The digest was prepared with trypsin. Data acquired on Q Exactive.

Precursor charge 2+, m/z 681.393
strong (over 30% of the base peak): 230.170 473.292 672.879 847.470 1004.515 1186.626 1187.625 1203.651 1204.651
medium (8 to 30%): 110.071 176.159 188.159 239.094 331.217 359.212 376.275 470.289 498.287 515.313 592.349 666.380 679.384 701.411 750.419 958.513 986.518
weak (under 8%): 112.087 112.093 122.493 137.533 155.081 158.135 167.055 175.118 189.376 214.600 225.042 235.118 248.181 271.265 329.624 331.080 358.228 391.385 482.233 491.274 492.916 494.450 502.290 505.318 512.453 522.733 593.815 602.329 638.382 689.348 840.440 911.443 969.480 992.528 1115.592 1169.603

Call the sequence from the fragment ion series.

The precursor, m/z 681.393 with charge state 2+, has neutral mass 1360.771 Da.

y series from the C-terminal end, starting value H2O + H+ (19.018):
y1 376.275: +357.257 = K(+229.16)
y2 505.318: +129.043 = E
y3 592.349: +87.031 = S
y4 679.384: +87.035 = S
y5 750.419: +71.035 = A
y6 847.470: +97.051 = P
MH+ minus the last y ion: 514.31 = a gap (could be E + R, or V + W, after taking off the terminal +229.16, in either order)

b ladder, read from the N-terminal end, beginning with a proton (1.007):
b1 359.212: +358.205 = E with the terminal +229.16
b2 515.313: +156.101 = R
b(n) 986.518: +471.205 = a gap that this step does not resolve
The whole peptide (MH+ - H2O) lies 357.25 above the last b ion, matching K(+229.16)

The sequence assigned to this spectrum is [TMT6plex]-ERPASSEK[TMT6plex], and its computed mass is 1360.772 Da.

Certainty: 99%
Identified fragments: R-NH3 immonium 112.087; whole tag 230.170; a1 331.217; b1 359.212; y1 376.275; b2-NH3 498.287; y7++ 502.290; y2 505.318; b2 515.313; y3 592.349; b4-NH3 666.380; precursor-NH3++ 672.879; y4 679.384; y5 750.419; b6-NH3 840.440; y6 847.470; a7 958.513; b7-NH3 969.480; b7 986.518